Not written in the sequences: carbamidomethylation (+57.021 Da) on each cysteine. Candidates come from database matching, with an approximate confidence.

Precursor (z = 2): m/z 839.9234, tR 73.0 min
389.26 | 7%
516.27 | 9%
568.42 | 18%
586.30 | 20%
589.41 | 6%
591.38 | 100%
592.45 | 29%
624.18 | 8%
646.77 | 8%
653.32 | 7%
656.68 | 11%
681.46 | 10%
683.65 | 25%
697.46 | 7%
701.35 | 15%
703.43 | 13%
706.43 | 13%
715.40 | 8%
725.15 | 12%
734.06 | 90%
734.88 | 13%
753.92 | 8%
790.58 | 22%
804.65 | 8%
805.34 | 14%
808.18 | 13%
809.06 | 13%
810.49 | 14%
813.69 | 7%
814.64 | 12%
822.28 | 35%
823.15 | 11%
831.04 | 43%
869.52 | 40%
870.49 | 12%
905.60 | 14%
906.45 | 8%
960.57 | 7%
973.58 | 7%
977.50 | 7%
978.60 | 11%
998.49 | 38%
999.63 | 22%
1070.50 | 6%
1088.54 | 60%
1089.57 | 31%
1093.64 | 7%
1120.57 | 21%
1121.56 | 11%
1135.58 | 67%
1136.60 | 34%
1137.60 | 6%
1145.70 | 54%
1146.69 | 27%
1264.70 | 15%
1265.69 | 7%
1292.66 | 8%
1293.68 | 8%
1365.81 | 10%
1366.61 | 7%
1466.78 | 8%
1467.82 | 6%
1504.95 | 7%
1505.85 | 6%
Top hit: VITTEHEYDFGIVR
Confidence: 99%
Modified residues: none
Molecular formula: C76H115N19O24
Explained intensity: 65%
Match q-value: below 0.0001
Protein's organism: Staphylococcus aureus
Order taken from the database: F10-G11
Assigned peaks:
389.26 | 7% <?>
516.27 | 9% <a5>
568.42 | 18% <y9++>
586.30 | 20% <?>
589.41 | 6% <?>
591.38 | 100% <y5>
592.45 | 29% <y5 M+1>
624.18 | 8% <?>
646.77 | 8% <?>
653.32 | 7% <a6>
656.68 | 11% <?>
681.46 | 10% <b6>
683.65 | 25% <y11++>
697.46 | 7% <?>
701.35 | 15% <?>
703.43 | 13% <b12++>
706.43 | 13% <y6>
715.40 | 8% <?>
725.15 | 12% <?>
734.06 | 90% <y12++>
734.88 | 13% <?>
753.92 | 8% <?>
790.58 | 22% <y13++>
804.65 | 8% <?>
805.34 | 14% <?>
808.18 | 13% <?>
809.06 | 13% <?>
810.49 | 14% <b7>
813.69 | 7% <?>
814.64 | 12% <?>
822.28 | 35% <?>
823.15 | 11% <?>
831.04 | 43% <precursor-H2O++>
869.52 | 40% <y7>
870.49 | 12% <y7 M+1>
905.60 | 14% <?>
906.45 | 8% <?>
960.57 | 7% <?>
973.58 | 7% <b8>
977.50 | 7% <?>
978.60 | 11% <?>
998.49 | 38% <y8>
999.63 | 22% <y8 M+1>
1070.50 | 6% <b9-H2O>
1088.54 | 60% <b9>
1089.57 | 31% <b9 M+1>
1093.64 | 7% <?>
1120.57 | 21% <?>
1121.56 | 11% <?>
1135.58 | 67% <y9>
1136.60 | 34% <y9 M+1>
1137.60 | 6% <?>
1145.70 | 54% <?>
1146.69 | 27% <?>
1264.70 | 15% <y10>
1265.69 | 7% <y10 M+1>
1292.66 | 8% <b11>
1293.68 | 8% <b11 M+1>
1365.81 | 10% <y11>
1366.61 | 7% <?>
1466.78 | 8% <y12>
1467.82 | 6% <y12 M+1>
1504.95 | 7% <b13>
1505.85 | 6% <b13 M+1>

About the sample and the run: Sampled organism(s): Staphylococcus aureus subsp. aureus str. Newman. Recorded for this sample: strain: Newman; material: cells; medium: chemically defined medium without methionine; treatment: methionine addition after methionine deprivation; dose: 10 mM methionine; time: 60 min after methionine addition; method: Orbitrap Elite, label-free. The digest was prepared with trypsin. Acquired with CID fragmentation. Expect fragment mass errors of up to 0.5 m/z.